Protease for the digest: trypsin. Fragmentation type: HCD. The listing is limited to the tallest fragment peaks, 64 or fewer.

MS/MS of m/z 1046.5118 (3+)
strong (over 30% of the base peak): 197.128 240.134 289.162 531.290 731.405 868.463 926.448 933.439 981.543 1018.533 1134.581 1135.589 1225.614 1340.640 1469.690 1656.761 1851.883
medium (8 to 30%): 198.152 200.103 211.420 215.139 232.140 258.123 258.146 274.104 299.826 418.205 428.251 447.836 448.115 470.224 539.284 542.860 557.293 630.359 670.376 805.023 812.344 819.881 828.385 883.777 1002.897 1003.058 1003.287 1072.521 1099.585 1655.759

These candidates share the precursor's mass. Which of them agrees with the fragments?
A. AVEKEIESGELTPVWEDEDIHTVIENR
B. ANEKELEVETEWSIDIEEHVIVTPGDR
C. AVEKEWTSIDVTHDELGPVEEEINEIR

Option A.

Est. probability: 0.99
Marked peaks: 197.128 (internal-PV), 215.139 (internal-LT), 240.134 (internal-EK-H2O), 258.146 (internal-EK), 274.104 (internal-ESG), 289.162 (y2), 418.205 (y3), 428.251 (b4), 531.290 (y4), 539.284 (b5-H2O), 557.293 (b5), 630.359 (y5), 670.376 (b6), 731.405 (y6), 819.881 (y13-NH3^2+), 828.385 (y13^2+), 868.463 (y7), 926.448 (y15^2+), 981.543 (y8), 1072.521 (b10), 1225.614 (y10), 1340.640 (y11), 1469.690 (y12), 1655.759 (y13), 1656.761 (y13 M+1), 1851.883 (y15)